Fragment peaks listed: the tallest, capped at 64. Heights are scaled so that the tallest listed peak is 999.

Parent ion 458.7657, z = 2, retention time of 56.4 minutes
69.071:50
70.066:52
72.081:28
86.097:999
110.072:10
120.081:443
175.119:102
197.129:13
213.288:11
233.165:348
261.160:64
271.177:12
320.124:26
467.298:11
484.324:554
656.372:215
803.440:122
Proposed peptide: IFGDPVLR [very likely, 90%] or LFGDPVLR [long shot, 10%]
These differ only by I and L, which have the same mass.
Modifications: none; Elemental formula: C43H69N11O11; Monoisotopic mass: 915.5178 Da; Mass error: -1.0 ppm; Bond coverage: 4 of 7; Precursor neutral mass: 915.517 Da
Assigned peaks under the best match: {"imm L/I": 86.10, "y4+": 484.32, "imm F": 120.08, "a2+": 233.17, "y6+": 656.37, "y7+": 803.44, "y1+": 175.12, "b2+": 261.16, "imm P": 70.07, "imm V": 72.08, "internal FGD": 320.12, "internal PV": 197.13, "y2-NH3+": 271.18, "y4-NH3+": 467.30}

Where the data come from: The sample comes from Microbacterium sp. Experimental condition: strain: HG3. Protease: trypsin. What were the spectra measured on? Q Exactive HF.